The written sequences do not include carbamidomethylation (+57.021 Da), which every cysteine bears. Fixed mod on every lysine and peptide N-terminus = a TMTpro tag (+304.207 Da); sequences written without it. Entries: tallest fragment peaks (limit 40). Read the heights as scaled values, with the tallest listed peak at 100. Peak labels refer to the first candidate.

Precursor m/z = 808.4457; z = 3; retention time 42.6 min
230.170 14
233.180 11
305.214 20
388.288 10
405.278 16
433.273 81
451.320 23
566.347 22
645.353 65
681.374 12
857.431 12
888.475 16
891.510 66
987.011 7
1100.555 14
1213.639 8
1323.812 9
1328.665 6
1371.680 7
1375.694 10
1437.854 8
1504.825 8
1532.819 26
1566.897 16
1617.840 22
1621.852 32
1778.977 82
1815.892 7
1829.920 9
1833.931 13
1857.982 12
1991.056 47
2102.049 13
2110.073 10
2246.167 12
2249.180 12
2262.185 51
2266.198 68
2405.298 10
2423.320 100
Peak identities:
ion	m/z
y1	451.32
y2	566.35
y3	681.37
y5	891.51
y6	1323.81
y7	1437.85
y8	1566.90
y10	1778.98
y12	1991.06
b1	433.27
b3	645.35
b5	857.43
b8	1532.82
b11	1857.98
b12 2+	987.01
a1	405.28
a8	1504.83
p	2423.32
internal PDENK	888.48
intact tag	305.21
Sequence: QPDPDENKPLDDK
ID confidence: near certain
Competing matches: none
Modified residues: only the fixed ones | Elemental formula: C87[13C]21H174N20[15N]6O35 | Calculated mass: 2422.3162 Da | Mass error: -0.4 ppm | Bond coverage: 9 of 12 | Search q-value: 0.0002 | Organism: Rattus norvegicus | Order not fixed by the main ion series: P2-D3, P4-D5, P9-L10

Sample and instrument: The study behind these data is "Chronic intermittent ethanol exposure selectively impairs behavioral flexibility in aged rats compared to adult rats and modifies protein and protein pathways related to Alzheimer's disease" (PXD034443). The sample derives from Rattus norvegicus. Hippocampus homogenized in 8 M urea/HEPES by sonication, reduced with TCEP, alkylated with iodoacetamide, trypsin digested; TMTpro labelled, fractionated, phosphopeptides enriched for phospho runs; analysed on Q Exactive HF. Conditions of this sample: material: hippocampus; time: aged (70 weeks old at start); tmt mix: ethanol gavage and water gavage rats; fraction: 16. The peptides result from digestion with trypsin. The instrument in this experiment was Q Exactive HF.